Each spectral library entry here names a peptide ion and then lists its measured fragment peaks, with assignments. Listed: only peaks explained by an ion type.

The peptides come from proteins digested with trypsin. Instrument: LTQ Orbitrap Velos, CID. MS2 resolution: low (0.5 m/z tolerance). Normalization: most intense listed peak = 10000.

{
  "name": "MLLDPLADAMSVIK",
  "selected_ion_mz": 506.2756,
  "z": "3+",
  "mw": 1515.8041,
  "peakList": [[217.1, 472, "a2"], [260.2, 666, "y2"], [342.3, 3936, "y3-NH3 or b6 2+"], [373.4, 978, "y7-H2O 2+"], [377.8, 10000, "b7 2+"], [382.3, 1931, "y7 2+"], [417.9, 6079, "y8 2+"], [446.4, 4453, "y4"], [447.2, 1329, "y4 13C"], [455.3, 607, "b4-H2O"], [470.9, 7725, "b9 2+"], [473.3, 2561, "b4"], [523.0, 602, "y10 2+"], [570.3, 3503, "b5"], [577.3, 7168, "y5"], [578.3, 2620, "y5 13C"], [629.3, 1425, "b12 2+"], [637.3, 2435, "y12 2+"], [648.5, 3418, "y6"], [649.6, 1063, "y6 13C"], [683.4, 6436, "b6"], [684.4, 2900, "b6 13C"], [686.0, 4897, "b13 2+"], [754.4, 2037, "b7"], [763.5, 7725, "y7"], [764.5, 3103, "y7 13C"], [834.5, 4749, "y8"], [835.5, 1715, "y8 13C"], [869.6, 2512, "b8"], [870.6, 1002, "b8 13C"], [940.6, 834, "b9"], [1257.8, 563, "b12"]]
}
P(correct): 99%

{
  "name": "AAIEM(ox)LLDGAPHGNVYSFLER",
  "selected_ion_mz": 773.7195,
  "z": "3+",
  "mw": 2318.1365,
  "peakList": [[532.3, 542, "b5"], [611.6, 926, "y10 2+"], [645.5, 1246, "b6"], [646.4, 690, "b6 13C"], [660.1, 6768, "y11 2+"], [695.6, 3054, "y12 2+"], [724.1, 6016, "y13 2+"], [726.6, 5483, "y19 3+"], [758.4, 1492, "b7"], [759.4, 560, "b7 13C"], [781.7, 1418, "y14 2+"], [814.6, 840, "y6"], [838.2, 5898, "y15 2+"], [873.5, 1290, "b8"], [874.5, 517, "b8 13C"], [894.7, 2983, "y16 2+"], [930.7, 1010, "b9"], [931.7, 452, "b9 13C"], [968.3, 10000, "y17 2+"], [1001.7, 5557, "b10"], [1002.6, 1652, "b10 13C"], [1032.8, 5952, "y18 2+"], [1084.7, 738, "y9"]]
}
P(correct): 99%

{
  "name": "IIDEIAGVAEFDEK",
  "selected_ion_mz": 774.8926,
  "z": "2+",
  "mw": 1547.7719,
  "peakList": [[342.2, 415, "b3"], [391.2, 591, "y3"], [471.1, 1842, "b4"], [538.2, 1234, "y4"], [556.4, 608, "a5"], [584.4, 786, "b5"], [637.3, 465, "b6-H2O"], [655.3, 2000, "b6"], [656.2, 710, "b6 13C"], [661.5, 10000, "y12 2+"], [667.2, 1623, "y5"], [668.2, 671, "y5 13C"], [712.4, 911, "b7"], [738.3, 7229, "y6"], [739.3, 1651, "y6 13C"], [793.5, 496, "b8-H2O"], [811.4, 2831, "b8"], [812.5, 607, "b8 13C"], [882.6, 1372, "b9"], [883.5, 528, "b9 13C"], [894.4, 6406, "y8"], [895.5, 2094, "y8 13C"], [965.4, 5432, "y9"], [966.5, 1734, "y9 13C"], [1011.5, 873, "b10"], [1012.6, 612, "b10 13C"], [1078.5, 1585, "y10"], [1158.6, 620, "b11"], [1207.6, 409, "y11"], [1322.6, 1186, "y12"], [1323.7, 722, "y12 13C"]]
}
P(correct): 99%